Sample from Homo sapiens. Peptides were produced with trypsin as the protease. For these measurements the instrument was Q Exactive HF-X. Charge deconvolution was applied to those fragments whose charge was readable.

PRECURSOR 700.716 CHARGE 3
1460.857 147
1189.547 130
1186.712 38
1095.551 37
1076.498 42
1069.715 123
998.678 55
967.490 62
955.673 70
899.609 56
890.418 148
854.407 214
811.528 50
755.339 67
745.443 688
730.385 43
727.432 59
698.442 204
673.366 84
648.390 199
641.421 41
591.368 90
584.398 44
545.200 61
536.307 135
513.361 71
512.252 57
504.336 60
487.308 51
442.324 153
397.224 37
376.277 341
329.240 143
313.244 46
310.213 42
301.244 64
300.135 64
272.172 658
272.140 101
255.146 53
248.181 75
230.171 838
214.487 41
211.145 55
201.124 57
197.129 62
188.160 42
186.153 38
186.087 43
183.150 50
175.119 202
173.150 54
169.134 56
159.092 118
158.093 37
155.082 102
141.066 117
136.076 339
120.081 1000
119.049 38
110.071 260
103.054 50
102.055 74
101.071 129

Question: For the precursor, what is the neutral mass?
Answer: It is 2099.126 Da, since (m/z − 1.00728) × 3 gives that value.

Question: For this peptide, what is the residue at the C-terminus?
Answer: K, lysine.

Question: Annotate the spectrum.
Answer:
- y1 +K(tmt), 376.277
- y2 +Q, 504.336
- y3 +S, 591.368
- y4 +G, 648.390
- y5 +P, 745.443
- b2 +VP, 197.129
- b3 +I, 310.213
- b7, 854.407
- b8 +I, 967.490
- b9 +Q, 1095.551
- y2-NH3, 487.308
- y5-H2O, 727.432
- a2, 169.134
- int PIW, 397.224
- int PIWD, 512.252
- int WDQD, 545.200
- int PIWDQD, 755.339
- immonium Q, 101.071
- immonium F, 120.081
- immonium W, 159.092
- cleaved tag, 230.171

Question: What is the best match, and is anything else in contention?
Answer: VPIWDQDIQFLPGSQK(tmt) (confidence 99%)

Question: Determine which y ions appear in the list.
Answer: y1, y2, y3, y4 and y5.

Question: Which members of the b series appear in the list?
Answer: b2, b3, b7, b8 and b9.